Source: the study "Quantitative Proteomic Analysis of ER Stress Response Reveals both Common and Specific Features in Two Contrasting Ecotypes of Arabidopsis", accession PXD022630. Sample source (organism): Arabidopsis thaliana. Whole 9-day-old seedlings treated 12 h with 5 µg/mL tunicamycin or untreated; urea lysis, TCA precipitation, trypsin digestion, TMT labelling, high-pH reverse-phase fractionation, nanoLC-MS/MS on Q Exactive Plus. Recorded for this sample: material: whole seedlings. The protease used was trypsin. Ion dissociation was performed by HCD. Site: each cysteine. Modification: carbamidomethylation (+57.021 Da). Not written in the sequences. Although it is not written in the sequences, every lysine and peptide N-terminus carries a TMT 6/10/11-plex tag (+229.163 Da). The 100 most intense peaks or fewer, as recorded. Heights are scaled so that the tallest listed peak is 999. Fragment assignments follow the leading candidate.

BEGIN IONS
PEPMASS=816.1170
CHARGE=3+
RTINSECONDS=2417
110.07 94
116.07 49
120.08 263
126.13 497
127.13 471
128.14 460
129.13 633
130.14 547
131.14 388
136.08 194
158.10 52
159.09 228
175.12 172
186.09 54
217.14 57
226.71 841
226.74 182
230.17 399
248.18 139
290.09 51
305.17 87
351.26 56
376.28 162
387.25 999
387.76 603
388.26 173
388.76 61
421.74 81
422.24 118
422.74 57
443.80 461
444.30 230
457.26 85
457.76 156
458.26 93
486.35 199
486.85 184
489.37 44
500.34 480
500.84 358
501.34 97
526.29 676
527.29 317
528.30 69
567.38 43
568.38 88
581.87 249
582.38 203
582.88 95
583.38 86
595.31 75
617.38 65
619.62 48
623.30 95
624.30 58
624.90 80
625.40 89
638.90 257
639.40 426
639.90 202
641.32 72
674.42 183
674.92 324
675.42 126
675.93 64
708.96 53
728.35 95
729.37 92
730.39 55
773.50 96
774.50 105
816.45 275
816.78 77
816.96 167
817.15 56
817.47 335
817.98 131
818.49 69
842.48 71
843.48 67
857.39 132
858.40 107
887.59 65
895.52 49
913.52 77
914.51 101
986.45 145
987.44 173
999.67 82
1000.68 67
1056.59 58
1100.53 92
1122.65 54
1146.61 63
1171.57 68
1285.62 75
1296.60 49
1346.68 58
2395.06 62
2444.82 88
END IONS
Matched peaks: 175.12 y_1, 526.29 y_4, 641.32 y_5, 728.35 y_6, 857.39 y_7, 773.50 b_3, 387.25 b_3++, 443.80 b_4++, 999.67 b_5, 500.34 b_5++, 581.87 b_6++, 638.90 b_7++, 674.42 b_8++, 158.10 y_1-NH3, 305.17 y_2-NH3, 186.09 internal NA, 120.08 imm. F, 136.08 imm. Y, 230.17 intact tag, 126.13 reporter ion, 127.13 reporter ion, 128.14 reporter ion, 129.13 reporter ion, 130.14 reporter ion, 131.14 reporter ion, 387.76 b_3++ M+1, 388.26 b_3++ M+2, 388.76 b_3++ M+3, 444.30 b_4++ M+1, 500.84 b_5++ M+1, 501.34 b_5++ M+2, 527.29 y_4 M+1, 528.30 y_4 M+2, 582.38 b_6++ M+1, 582.88 b_6++ M+2, 583.38 b_6++ M+3, 858.40 y_7 M+1, 1000.68 b_5 M+1
Candidate: KADLLYNAIEESN[Deamidated]GFFR (confident)
Modified residues: deamidation on N13; Chemical formula: C106[13C]8H174N24[15N]2O33; Calculated mass: 2445.2946 Da; Precursor error: +14.1 ppm; Neutral mass: 2445.329 Da